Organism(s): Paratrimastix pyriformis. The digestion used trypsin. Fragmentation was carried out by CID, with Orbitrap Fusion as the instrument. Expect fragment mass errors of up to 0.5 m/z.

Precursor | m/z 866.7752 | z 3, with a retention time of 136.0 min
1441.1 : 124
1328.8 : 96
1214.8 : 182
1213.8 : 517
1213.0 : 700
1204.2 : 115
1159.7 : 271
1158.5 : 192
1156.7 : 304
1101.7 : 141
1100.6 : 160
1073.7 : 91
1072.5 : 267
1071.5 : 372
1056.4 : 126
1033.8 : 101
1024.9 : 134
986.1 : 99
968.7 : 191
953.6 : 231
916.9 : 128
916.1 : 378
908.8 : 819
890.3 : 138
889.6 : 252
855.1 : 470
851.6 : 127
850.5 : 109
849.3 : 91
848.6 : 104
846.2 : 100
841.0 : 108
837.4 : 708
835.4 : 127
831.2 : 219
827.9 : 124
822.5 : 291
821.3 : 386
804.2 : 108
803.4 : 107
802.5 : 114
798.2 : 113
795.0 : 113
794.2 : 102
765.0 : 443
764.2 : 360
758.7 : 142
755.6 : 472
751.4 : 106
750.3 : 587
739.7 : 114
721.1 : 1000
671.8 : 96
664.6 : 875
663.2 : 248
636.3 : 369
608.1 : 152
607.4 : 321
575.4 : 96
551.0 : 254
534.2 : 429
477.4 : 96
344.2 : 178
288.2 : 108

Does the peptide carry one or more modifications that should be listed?
Yes. On the peptide: a TMT 6/10/11-plex tag on the N-terminus.

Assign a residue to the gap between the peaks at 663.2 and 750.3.
Subtraction gives 87.1, which matches the residue mass of serine (S) (87.0).

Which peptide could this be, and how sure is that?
{"[TMT6plex]-NPPSNTLFIGGLSYSASEDMIR": "99%"}

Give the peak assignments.
- y2, 288.2
- b1, 344.2
- y4, 534.2
- b4-H2O or b9 2+, 607.4
- y11 2+, 636.3
- y5, 663.2
- b11 2+, 664.6
- b12 2+, 721.1
- y6, 750.3
- y6 iso1, 751.4
- b13-H2O 2+, 755.6
- b13 2+, 764.2
- y7, 821.3
- b14 2+, 846.2
- b15 2+, 889.6
- b16-H2O 2+, 916.1
- b7, 953.6
- b17 2+, 968.7
- y9, 1071.5
- y9 iso1, 1072.5
- b8, 1100.6
- b8 iso1, 1101.7
- y10, 1158.5
- b21 2+, 1213.0

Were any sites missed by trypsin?
None were missed.

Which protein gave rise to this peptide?
Nucleolin S homeolog (PAPYR_8034, A0ABQ8UBH7), residues 354 to 375.